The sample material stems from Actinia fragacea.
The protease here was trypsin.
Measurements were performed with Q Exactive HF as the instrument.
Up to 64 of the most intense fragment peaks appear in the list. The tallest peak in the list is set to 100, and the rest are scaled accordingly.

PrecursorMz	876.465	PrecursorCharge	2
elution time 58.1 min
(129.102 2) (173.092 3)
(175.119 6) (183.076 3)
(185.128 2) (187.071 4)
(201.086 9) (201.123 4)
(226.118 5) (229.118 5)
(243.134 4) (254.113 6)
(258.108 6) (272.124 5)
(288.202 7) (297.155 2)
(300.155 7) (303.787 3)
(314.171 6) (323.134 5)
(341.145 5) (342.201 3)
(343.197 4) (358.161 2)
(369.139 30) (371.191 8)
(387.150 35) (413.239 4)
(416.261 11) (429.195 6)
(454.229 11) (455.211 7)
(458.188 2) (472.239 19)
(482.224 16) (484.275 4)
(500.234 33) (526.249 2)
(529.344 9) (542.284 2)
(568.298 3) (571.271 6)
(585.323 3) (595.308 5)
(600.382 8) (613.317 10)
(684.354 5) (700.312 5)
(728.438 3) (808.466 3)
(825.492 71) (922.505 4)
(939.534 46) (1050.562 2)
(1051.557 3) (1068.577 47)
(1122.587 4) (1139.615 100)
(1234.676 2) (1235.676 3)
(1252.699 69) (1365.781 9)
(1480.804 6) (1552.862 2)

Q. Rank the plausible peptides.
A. EAADIIAENPQALQLR [near certain, 99%]

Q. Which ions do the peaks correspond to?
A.
a(2) 173.092
y(1) 175.119
b(2)-18 183.076
int IA 185.128
int AD 187.071
b(2) 201.086
int DI-28 201.123
int PQ 226.118
int DI 229.118
b(3)-18 254.113
int AAD 258.108
b(3) 272.124
y(2) 288.202
int PQA 297.155
int ADI 300.155
int IAE 314.171
int ENP-18 323.134
int ENP 341.145
int DII 342.201
b(4)-18 369.139
int AADI 371.191
b(4) 387.150
int ADII 413.239
y(3) 416.261
a(5) 472.239
b(5)-18 482.224
b(5) 500.234
y(4) 529.344
a(6) 585.323
b(6)-18 595.308
y(5) 600.382
b(6) 613.317
b(7) 684.354
y(6) 728.438
y(7)-17 808.466
y(7) 825.492
y(8)-17 922.505
y(8) 939.534
y(9)-18 1050.562
y(9)-17 1051.557
y(9) 1068.577
y(10)-17 1122.587
y(10) 1139.615
y(11)-18 1234.676
y(11)-17 1235.676
y(11) 1252.699
y(12) 1365.781
y(13) 1480.804

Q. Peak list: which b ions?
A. b2, b3, b4, b5, b6 and b7.